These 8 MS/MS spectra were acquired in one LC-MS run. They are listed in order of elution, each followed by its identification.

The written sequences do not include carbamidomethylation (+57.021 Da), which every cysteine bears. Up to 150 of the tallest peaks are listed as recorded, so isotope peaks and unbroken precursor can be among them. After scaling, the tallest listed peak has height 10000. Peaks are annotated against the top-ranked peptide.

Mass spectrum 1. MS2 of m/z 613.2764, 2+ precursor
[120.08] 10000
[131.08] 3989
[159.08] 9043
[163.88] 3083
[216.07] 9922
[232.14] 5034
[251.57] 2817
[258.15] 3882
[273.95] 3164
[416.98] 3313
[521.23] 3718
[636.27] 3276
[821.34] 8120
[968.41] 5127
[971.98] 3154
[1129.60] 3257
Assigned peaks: 232.14 y2, 521.23 y5, 636.27 y6, 821.34 y8, 968.41 y9, 159.08 b2, 258.15 b3, 131.08 a2, 120.08 immonium F
Sequences that fit:
* SAVFGQDSSDGR - 99%
Mods: none
Calculated monoisotopic mass: 1224.5371 Da
Matched intensity: 65%
Taxon: Aspergillus fumigatus

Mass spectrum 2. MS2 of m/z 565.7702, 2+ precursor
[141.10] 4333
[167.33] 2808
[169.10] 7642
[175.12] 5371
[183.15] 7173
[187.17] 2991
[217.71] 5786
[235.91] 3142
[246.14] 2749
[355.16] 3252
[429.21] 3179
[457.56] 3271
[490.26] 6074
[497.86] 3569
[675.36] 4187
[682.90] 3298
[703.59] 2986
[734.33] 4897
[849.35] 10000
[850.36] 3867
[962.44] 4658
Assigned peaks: 175.12 y1, 490.26 y4, 734.33 y6, 849.35 y7, 962.44 y8, 169.10 b2, 141.10 a2
Sequences that fit:
* APIDEDSIDR - 99%
Mods: none
Calculated monoisotopic mass: 1129.5251 Da
Matched intensity: 45%
Taxon: Aspergillus fumigatus

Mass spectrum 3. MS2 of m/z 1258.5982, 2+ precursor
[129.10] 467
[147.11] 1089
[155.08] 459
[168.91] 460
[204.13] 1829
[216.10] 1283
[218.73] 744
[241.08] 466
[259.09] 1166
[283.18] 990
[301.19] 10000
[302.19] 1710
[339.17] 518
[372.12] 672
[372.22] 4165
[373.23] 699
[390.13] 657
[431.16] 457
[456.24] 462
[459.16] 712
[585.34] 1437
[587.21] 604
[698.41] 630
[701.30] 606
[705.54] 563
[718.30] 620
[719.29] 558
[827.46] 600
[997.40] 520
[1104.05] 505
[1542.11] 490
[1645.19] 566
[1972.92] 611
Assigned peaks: 147.11 y1, 204.13 y2, 301.19 y3, 372.22 y4, 585.34 y6, 698.41 y7, 827.46 y8, 259.09 b2, 390.13 b3, 129.10 y1-H2O, 283.18 y3-H2O, 241.08 b2-H2O, 372.12 b3-H2O, 459.16 b4-H2O, 587.21 b5-H2O, 155.08 int(PG), 216.10 int(SQ), 302.19 y3 M+1, 373.23 y4 M+1
Sequences that fit:
* EEMSQLTGQNSGDVNVEINVAPGK - 90%
Mods: none
Calculated monoisotopic mass: 2515.1860 Da
Matched intensity: 79%
Taxon: Homo sapiens

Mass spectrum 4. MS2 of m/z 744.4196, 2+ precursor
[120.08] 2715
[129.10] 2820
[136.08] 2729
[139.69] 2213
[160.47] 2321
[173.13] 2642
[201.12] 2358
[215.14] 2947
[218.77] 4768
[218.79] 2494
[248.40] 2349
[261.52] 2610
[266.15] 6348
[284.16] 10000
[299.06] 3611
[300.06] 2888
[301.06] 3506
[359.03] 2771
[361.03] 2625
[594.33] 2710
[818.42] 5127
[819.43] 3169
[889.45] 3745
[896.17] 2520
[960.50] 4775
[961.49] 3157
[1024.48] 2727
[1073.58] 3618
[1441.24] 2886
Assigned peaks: 818.42 y8, 889.45 y9, 960.50 y10, 1073.58 y11, 215.14 b2, 129.10 y1-H2O, 284.16 b3-H2O, 819.43 y8 M+1
Sequences that fit:
* LTSIIAAPTLSASDK - 90%
Mods: none
Calculated monoisotopic mass: 1486.8243 Da
Matched intensity: 37%
Taxon: Aspergillus fumigatus

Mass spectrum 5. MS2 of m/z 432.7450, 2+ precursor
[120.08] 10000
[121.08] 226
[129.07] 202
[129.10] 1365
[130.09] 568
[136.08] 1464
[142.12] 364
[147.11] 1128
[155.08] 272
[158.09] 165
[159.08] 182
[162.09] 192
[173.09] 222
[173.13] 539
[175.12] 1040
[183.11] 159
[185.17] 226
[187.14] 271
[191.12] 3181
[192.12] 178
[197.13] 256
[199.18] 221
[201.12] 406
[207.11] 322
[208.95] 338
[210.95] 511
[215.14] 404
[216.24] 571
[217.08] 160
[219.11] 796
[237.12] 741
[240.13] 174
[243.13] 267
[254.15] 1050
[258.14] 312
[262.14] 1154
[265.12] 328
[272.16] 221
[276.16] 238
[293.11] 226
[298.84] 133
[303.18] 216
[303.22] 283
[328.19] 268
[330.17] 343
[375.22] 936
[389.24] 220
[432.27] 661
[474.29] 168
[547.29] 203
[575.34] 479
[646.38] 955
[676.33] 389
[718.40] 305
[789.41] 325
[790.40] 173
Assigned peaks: 147.11 y1, 262.14 y2, 375.22 y3, 474.29 y4, 575.34 y5, 646.38 y6, 219.11 b2, 129.10 y1-H2O, 130.09 y1-NH3, 191.12 a2, 155.08 int(AT-H2O), 173.09 int(AT), 173.13 int(TV-CO), 183.11 int(TV-H2O), 201.12 int(TV), 254.15 int(ATV-H2O), 272.16 int(ATV), 328.19 int(VLD), 120.08 immonium F, 121.08 immonium F M+1, 192.12 a2 M+1
Sequences that fit:
* AFATVLDK - 99%
Mods: none
Calculated monoisotopic mass: 863.4753 Da
Matched intensity: 66%
Taxon: Aspergillus fumigatus

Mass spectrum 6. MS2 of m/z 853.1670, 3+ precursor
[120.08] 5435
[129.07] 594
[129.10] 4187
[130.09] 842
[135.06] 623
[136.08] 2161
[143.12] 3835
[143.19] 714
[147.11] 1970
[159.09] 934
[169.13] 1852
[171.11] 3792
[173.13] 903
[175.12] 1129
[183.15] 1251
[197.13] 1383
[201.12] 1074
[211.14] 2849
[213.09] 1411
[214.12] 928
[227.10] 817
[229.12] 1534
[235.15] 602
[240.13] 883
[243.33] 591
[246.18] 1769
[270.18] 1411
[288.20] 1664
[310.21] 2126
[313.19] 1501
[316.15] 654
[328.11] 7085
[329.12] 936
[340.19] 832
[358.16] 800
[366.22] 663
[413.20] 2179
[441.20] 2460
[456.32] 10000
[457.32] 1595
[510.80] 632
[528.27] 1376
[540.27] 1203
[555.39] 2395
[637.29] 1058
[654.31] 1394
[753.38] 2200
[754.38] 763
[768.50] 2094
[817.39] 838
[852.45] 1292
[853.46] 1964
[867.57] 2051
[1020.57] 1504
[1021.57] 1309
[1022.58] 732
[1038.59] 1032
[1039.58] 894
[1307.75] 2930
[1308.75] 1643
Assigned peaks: 147.11 y1, 246.18 y2, 456.32 y4, 555.39 y5, 768.50 y7, 867.57 y8, 1307.75 y12, 171.11 b2, 270.18 b3, 528.27 b5, 1038.59 b10, 129.10 y1-H2O, 130.09 y1-NH3, 1020.57 b10-H2O, 510.80 b10-H2O 2+, 143.12 a2, 310.21 int(IVP), 313.19 int(VNV), 328.11 int(PDD), 358.16 int(VEE), 441.20 int(PDDI), 540.27 int(PDDIV), 654.31 int(PDDIVN), 329.12 int(PDD) M+1, 457.32 y4 M+1, 1021.57 b10-H2O M+1, 1022.58 b10-H2O M+2, 1308.75 y12 M+1
Sequences that fit:
* AVVEEKPVVSIVPDDIVNVVPLVK - 90%
Mods: none
Calculated monoisotopic mass: 2556.4778 Da
Matched intensity: 60%
Taxon: Aspergillus fumigatus

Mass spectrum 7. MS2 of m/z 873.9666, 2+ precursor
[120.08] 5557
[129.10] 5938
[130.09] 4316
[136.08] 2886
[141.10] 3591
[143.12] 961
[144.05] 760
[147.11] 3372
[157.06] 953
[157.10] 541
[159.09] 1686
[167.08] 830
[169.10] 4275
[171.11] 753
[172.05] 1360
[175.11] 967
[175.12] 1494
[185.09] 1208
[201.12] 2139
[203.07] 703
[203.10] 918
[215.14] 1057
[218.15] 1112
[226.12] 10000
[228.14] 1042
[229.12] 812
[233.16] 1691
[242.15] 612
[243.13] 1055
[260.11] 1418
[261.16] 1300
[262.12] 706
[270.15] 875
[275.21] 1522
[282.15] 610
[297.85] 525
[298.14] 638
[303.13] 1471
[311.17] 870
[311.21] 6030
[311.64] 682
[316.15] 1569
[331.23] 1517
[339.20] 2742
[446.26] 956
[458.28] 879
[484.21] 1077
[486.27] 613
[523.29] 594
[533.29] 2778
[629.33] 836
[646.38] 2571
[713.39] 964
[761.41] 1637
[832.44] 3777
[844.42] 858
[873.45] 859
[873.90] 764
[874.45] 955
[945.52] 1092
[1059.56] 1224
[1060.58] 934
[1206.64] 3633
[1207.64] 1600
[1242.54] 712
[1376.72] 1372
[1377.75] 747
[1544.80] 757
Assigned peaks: 147.11 y1, 218.15 y2, 331.23 y3, 446.26 y4, 533.29 y5, 646.38 y6, 761.41 y7, 832.44 y8, 945.52 y9, 1059.56 y10, 1206.64 y11, 203.10 b2, 129.10 y1-H2O, 130.09 y1-NH3, 201.12 y2-NH3, 185.09 b2-H2O, 282.15 b3-H2O, 523.29 b6-H2O, 175.11 a2, 226.12 int(PAG), 242.15 int(AGI), 270.15 int(TPA), 298.14 int(DIS-H2O), 316.15 int(DIS), 339.20 int(PAGI), 486.27 int(PAGIF), 120.08 immonium F, 1207.64 y11 M+1
Sequences that fit:
* TTPAGIFNLADISDLAK - 99%
Mods: none
Calculated monoisotopic mass: 1745.9200 Da
Matched intensity: 55%

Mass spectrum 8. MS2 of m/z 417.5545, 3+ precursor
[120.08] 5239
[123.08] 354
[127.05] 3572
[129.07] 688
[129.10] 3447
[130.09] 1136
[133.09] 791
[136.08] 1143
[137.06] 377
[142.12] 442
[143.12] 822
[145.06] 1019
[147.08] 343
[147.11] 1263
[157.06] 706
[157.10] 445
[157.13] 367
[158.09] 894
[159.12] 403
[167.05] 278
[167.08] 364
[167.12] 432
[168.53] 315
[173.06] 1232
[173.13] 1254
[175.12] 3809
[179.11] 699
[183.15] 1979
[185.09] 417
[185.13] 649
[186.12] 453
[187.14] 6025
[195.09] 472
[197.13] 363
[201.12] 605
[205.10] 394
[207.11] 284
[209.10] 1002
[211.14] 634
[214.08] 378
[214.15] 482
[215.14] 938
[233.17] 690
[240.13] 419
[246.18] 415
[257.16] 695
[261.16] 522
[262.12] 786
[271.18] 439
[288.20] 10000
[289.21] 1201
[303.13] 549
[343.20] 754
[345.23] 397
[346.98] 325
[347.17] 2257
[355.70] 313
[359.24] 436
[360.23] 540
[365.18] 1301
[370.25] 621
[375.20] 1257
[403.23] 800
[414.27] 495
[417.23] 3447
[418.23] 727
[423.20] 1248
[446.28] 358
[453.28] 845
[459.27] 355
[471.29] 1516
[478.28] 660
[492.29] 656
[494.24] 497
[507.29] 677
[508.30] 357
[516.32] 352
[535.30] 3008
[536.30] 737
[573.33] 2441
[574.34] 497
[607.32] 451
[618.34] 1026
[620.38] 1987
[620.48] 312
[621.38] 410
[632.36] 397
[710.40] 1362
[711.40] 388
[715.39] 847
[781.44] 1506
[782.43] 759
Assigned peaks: 175.12 y1, 288.20 y2, 403.23 y3, 516.32 y4, 573.33 y5, 710.40 y6, 355.70 y6 2+, 781.44 y7, 173.06 b2, 158.09 y1-NH3, 271.18 y2-NH3, 145.06 a2, 423.20 int(HGID), 289.21 y2 M+1, 574.34 y5 M+1, 711.40 y6 M+1
Sequences that fit:
* GDSPIAHGIDIR - 99%
Mods: none
Calculated monoisotopic mass: 1249.6415 Da
Matched intensity: 28%
Taxon: Aspergillus fumigatus

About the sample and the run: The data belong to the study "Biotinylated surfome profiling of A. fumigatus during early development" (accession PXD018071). The sample is from Aspergillus fumigatus CEA10. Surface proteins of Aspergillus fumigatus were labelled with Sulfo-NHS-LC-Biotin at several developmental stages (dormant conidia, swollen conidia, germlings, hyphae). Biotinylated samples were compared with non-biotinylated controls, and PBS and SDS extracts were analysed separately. Conditions of this sample: strain: CEA10; extract: SDS buffer extract. The proteins were cleaved with trypsin. Source instrument: Q Exactive HF.